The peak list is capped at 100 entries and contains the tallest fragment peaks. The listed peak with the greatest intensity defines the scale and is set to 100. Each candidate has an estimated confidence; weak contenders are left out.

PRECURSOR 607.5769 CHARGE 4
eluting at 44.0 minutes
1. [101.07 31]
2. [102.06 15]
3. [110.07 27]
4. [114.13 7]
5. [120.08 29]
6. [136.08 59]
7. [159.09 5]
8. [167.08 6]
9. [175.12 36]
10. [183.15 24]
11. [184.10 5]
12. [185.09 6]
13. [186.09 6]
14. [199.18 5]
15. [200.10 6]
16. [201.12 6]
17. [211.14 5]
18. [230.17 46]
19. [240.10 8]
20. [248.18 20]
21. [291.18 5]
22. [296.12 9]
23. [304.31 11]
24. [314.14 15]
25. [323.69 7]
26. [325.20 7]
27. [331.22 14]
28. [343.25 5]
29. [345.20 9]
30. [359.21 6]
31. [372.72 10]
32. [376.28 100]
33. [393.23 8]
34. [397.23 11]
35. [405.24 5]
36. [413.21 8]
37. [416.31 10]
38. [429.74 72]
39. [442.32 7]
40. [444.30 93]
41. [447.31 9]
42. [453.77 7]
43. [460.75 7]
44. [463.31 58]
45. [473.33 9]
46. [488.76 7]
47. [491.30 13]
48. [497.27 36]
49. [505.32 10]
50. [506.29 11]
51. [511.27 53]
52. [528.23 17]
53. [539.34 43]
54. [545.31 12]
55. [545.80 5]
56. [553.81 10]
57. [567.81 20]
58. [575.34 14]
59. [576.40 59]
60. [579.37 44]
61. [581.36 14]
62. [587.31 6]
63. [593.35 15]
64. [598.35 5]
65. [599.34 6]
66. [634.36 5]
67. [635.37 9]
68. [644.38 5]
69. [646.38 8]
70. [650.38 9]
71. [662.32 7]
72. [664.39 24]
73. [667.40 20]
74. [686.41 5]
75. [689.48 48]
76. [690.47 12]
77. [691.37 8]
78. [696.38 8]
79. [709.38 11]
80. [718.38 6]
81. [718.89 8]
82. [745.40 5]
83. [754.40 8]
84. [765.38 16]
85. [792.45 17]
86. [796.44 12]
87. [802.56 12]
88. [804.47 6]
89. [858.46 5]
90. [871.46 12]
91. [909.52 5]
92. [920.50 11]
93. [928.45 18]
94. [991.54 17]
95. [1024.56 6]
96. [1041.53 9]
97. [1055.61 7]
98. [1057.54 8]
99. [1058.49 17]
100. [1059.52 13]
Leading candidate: [TMT6plex]-YISAQQAPSEVDLEQYK[TMT6plex]
Conf.: very strong, 99%
Precursor mass error: +2.1 ppm
Share of listed intensity explained: 32%
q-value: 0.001
Organism: Rattus norvegicus
Neutral mass: 2426.278 Da
Order taken from the database: I2-S3, P8-V11
Peak annotations: y1 (376.28) | Y immonium (136.08) | whole tag (230.17) | y2 (539.34) | Q immonium (101.07) | b4 (664.39) | y3 (667.40) | PSEVD internal (528.23) | b5 (792.45) | b7 (991.54) | E immonium (102.06) | PSE internal (314.14) | b3 (593.35) | b3-H2O (575.34) | y4 (796.44) | b6 (920.50) | y3-NH3 (650.38) | PSE-H2O internal (296.12) | b1 (393.23) | y11(2+) (754.40) | y10(2+) (718.89) | PSEV internal (413.21) | b4-H2O (646.38) | y6 (1024.56) | y5 (909.52)

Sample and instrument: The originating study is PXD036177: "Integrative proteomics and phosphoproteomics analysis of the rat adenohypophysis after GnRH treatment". The sample under study is from Rattus norvegicus. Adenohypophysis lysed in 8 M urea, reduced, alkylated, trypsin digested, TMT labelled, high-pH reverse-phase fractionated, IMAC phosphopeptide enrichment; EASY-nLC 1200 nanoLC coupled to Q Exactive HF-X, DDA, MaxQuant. Recorded for this sample: material: adenohypophysis; multiplexed conditions: negative control and GnRH (gonadorelin) treated. Digestion was done with trypsin. The fragments were produced by HCD.